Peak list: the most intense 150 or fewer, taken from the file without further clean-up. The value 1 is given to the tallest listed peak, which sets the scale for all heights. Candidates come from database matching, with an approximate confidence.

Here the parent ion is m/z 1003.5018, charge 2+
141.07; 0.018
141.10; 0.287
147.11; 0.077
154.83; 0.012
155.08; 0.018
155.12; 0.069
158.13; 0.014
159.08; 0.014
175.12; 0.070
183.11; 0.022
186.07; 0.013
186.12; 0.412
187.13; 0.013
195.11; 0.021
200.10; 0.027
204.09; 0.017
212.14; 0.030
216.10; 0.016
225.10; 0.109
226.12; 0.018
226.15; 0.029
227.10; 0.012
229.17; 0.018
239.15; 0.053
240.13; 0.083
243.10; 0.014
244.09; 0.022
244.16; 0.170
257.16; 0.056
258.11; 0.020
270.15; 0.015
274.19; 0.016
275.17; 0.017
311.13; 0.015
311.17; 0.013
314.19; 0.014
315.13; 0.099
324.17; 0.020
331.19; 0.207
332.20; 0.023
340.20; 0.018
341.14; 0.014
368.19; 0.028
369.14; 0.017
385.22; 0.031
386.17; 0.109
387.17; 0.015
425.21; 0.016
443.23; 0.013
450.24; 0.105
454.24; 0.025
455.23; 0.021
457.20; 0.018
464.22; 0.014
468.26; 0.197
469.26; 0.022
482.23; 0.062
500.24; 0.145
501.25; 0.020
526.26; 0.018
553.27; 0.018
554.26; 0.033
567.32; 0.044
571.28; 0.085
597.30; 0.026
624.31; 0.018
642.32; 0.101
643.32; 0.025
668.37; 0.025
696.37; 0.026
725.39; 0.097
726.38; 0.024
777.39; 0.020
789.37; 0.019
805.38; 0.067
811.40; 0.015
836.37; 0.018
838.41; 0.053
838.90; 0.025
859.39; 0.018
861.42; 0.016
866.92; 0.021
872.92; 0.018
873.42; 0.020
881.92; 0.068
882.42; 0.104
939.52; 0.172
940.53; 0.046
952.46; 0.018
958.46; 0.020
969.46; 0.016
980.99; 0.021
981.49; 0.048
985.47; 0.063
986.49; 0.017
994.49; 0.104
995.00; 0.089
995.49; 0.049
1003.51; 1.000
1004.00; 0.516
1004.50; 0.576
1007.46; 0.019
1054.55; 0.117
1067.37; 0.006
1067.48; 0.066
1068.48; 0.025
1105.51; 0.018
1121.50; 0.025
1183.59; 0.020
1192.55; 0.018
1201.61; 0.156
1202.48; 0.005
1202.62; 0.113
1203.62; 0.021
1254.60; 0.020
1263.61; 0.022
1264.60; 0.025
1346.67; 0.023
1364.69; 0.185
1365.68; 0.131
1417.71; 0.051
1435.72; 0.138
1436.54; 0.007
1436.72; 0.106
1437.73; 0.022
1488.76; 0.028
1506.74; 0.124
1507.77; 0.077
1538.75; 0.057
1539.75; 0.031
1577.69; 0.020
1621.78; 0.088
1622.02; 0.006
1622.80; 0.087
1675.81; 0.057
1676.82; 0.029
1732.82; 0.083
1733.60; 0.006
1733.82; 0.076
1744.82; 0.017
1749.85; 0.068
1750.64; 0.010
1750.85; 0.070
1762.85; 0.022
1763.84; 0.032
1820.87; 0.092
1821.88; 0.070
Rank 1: (cam)-KAQDAAYFDTLGTVHSPK (confidence 90%)
Modified residues: carbamidomethylation on the N-terminus
Elemental formula: C89H136N24O29
Calculated monoisotopic mass: 2004.9905 Da
Precursor mass error: -0.7 ppm
Intensity explained: 61%
Bonds covered: 16 of 17
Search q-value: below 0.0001
Measured neutral mass: 2004.989 Da
Residues whose order the peaks leave open: T10-L11
Annotated peaks:
int GT-H2O: 141.07
y1: 147.11
a1: 158.13
int GT: 159.08
b1: 186.12
b1 isotope: 187.13
int AQ: 200.10
int QD-CO: 216.10
int HS: 225.10
y2-H2O: 226.15
a2: 229.17
b2-H2O: 239.15
b2-NH3: 240.13
int QD: 244.09
y2: 244.16
b2: 257.16
int DAA: 258.11
int AQD: 315.13
int VHS: 324.17
y3: 331.19
y3 isotope: 332.20
b3-NH3: 368.19
b3: 385.22
int AQDA: 386.17
int AQDA isotope: 387.17
y4-H2O: 450.24
y4: 468.26
y4 isotope: 469.26
b4-H2O: 482.23
b4: 500.24
b4 isotope: 501.25
b5-H2O: 553.27
b5-NH3: 554.26
y5: 567.32
b5: 571.28
b6-H2O: 624.31
b6: 642.32
b6 isotope: 643.32
y6: 668.37
y7: 725.39
b7: 805.38
y15++: 811.40
b15++: 838.41
y16-NH3++: 866.92
b16-H2O++: 872.92
b16-H2O++ isotope: 873.42
b16++: 881.92
b16++ isotope: 882.42
y9: 939.52
y9 isotope: 940.53
b8: 952.46
prec-H2O++: 994.49
prec-H2O++ isotope: 995.00
y10: 1054.55
b9: 1067.48
b9 isotope: 1068.48
y11: 1201.61
y11 isotope: 1202.62
y11 2nd isotope: 1203.62
b11-H2O: 1263.61
b11-NH3: 1264.60
y12-H2O: 1346.67
y12: 1364.69
y12 isotope: 1365.68
y13-H2O: 1417.71
y13: 1435.72
y13 isotope: 1436.72
y13 2nd isotope: 1437.73
y14-H2O: 1488.76
y14: 1506.74
b14: 1538.75
b14 isotope: 1539.75
y15: 1621.78
y15 isotope: 1622.80
b15: 1675.81
b15 isotope: 1676.82
y16-NH3: 1732.82
y16-NH3 isotope: 1733.82
b16-H2O: 1744.82
y16: 1749.85
y16 isotope: 1750.85
b16: 1762.85
y17: 1820.87
y17 isotope: 1821.88

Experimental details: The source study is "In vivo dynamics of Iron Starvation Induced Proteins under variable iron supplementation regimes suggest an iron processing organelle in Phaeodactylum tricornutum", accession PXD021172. Organism: Phaeodactylum tricornutum. The sample: material: cells. The peptides come from proteins digested with trypsin. Note that the instrument was Q Exactive Plus.